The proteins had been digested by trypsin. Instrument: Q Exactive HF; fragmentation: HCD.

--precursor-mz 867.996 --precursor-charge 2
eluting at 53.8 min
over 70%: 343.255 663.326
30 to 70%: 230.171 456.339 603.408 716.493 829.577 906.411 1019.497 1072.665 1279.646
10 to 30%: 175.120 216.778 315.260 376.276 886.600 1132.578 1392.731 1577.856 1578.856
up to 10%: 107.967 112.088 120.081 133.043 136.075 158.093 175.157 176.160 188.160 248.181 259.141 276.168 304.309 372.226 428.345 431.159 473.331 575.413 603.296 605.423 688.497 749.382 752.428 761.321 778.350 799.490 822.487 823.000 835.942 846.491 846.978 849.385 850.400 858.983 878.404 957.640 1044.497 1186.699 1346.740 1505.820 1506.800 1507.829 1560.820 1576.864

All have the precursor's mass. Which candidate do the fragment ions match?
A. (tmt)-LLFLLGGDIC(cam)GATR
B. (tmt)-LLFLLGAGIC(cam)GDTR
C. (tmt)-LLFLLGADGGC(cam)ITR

Answer: C
Looking at matched b and y ions, we get 14 for A, 16 for B and 20 for C.

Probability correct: 0.99
Ions assigned: {"175.120": "y1+", "276.168": "y2+", "663.326": "y6+", "778.350": "y7+", "849.385": "y8+", "906.411": "y9+", "1019.497": "y10+", "1132.578": "y11+", "1279.646": "y12+", "1392.731": "y13+", "343.255": "b1+", "456.339": "b2+", "603.408": "b3+", "716.493": "b4+", "829.577": "b5+", "886.600": "b6+", "957.640": "b7+", "1072.665": "b8+", "1186.699": "b10+", "1346.740": "b11+", "158.093": "y1-NH3+", "259.141": "y2-NH3+", "372.226": "y3-NH3+", "761.321": "y7-NH3+", "315.260": "a1+", "428.345": "a2+", "575.413": "a3+", "688.497": "a4+", "858.983": "p-H2O++", "112.088": "imm. R-NH3", "120.081": "imm. F", "133.043": "imm. C(cam)", "230.171": "whole tag"}